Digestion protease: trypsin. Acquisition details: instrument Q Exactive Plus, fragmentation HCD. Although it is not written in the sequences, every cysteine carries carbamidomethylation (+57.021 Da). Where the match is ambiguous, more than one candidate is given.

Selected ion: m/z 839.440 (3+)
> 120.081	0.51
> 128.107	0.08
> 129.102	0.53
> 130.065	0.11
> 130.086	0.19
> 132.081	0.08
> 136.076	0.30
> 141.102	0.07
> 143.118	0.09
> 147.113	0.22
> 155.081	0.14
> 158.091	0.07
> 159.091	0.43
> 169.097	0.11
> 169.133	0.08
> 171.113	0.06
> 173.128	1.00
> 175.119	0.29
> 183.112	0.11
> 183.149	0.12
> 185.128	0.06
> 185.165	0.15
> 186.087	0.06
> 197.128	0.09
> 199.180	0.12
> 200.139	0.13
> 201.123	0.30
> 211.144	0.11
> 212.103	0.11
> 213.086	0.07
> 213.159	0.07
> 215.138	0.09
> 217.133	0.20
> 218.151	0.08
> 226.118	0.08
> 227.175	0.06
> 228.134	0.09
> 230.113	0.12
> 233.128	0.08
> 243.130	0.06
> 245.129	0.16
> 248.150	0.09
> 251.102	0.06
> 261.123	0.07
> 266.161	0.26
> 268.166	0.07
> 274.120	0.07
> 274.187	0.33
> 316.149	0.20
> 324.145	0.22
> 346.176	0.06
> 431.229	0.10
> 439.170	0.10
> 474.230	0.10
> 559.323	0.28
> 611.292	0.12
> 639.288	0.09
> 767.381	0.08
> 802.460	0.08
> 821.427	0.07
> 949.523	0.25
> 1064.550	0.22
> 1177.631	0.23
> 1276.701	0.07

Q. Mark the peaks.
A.
ion	m/z
immonium F	120.081
y1-H2O	129.102
y1-NH3	130.086
y1	147.113
immonium W	159.091
a2	173.128
y3++	183.112
int. VL-CO	185.165
y2-H2O	200.139
b2	201.123
int. TQ-H2O	212.103
int. VL	213.159
int. PF-CO	217.133
y2	218.151
int. QV	228.134
int. TQ	230.113
int. PF	245.129
int. HK	266.161
b3	316.149
int. WH	324.145
int. PFT	346.176
int. DWH	439.170
y5	559.323
a5	611.292
b5	639.288
b6	767.381
y7	802.460
y8	949.523
y9	1064.550
y10	1177.631
y11	1276.701

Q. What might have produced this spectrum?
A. {"SIDWHKPFTQVLDFSRPPFAK": "confident, 99%"}

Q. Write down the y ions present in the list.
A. y1, y2, y3, y5, y7, y8, y9, y10 and y11.

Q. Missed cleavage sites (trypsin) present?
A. There are none.

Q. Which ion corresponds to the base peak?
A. m/z 173.128 is a2: the first 2 residues (SI), charge 1+, minus CO.

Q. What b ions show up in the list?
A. b2, b3, b5 and b6.